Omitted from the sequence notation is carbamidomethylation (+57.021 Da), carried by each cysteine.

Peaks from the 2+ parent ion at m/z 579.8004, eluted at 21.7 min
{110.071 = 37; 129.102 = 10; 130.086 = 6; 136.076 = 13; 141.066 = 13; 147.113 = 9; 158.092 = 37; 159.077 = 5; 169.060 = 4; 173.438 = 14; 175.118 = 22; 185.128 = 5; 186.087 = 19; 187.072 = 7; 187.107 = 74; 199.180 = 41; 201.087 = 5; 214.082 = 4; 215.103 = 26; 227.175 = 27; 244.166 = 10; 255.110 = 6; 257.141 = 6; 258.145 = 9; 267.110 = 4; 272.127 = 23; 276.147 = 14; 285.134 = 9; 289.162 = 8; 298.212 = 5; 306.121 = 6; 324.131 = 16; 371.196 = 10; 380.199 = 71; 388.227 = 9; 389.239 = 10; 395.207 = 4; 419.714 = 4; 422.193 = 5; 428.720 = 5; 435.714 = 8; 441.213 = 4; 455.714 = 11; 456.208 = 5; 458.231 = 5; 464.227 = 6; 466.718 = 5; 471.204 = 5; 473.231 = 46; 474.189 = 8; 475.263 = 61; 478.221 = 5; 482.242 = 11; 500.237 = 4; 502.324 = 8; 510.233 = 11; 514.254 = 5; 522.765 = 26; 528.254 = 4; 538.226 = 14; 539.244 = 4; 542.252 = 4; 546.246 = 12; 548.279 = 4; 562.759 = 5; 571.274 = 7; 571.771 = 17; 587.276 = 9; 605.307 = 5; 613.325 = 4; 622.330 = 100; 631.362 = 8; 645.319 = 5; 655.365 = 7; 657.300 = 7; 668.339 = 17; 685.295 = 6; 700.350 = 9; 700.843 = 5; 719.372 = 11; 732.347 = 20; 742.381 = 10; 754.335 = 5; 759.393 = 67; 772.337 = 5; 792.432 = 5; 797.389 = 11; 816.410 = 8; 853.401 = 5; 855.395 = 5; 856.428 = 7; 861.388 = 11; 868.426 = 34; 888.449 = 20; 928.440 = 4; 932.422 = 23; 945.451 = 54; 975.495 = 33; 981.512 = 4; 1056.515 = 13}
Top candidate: ILAESVSM[Oxidation]HR
Estimated probability: 98%
Mods: oxidation on M8
Precursor mass error: -0.0 ppm
Intensity explained: 21%
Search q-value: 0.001
Neutral mass: 1157.586 Da
Specificity: one end was not made by the enzyme
Interpreted peaks: 110.071 Imm-H, 158.092 y1-NH3, 175.118 y1, 199.180 a2, 227.175 b2, 298.212 b3, 422.193 y7-H2O²⁺, 466.718 y8²⁺, 514.254 y9-H2O²⁺, 546.246 y4, 645.319 y5, 732.347 y6, 797.389 y7-CH4SO, 861.388 y7, 868.426 y8-CH4SO, 932.422 y8, 981.512 y9-CH4SO

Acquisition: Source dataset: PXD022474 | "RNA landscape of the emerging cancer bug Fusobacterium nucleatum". The sample originates from Fusobacterium nucleatum subsp. nucleatum ATCC 23726. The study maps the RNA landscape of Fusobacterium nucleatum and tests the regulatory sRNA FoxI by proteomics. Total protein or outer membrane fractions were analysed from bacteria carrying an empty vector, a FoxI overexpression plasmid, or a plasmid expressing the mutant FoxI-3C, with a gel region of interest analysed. Proteins alkylated, acetone precipitated and trypsin digested; peptides desalted and analysed by nano LC-MS/MS on an Orbitrap Fusion with PicoView ion source. The sample: strain: ATCC 23726. Proteins were proteolysed with trypsin. Data were collected with HCD fragmentation on Orbitrap Fusion.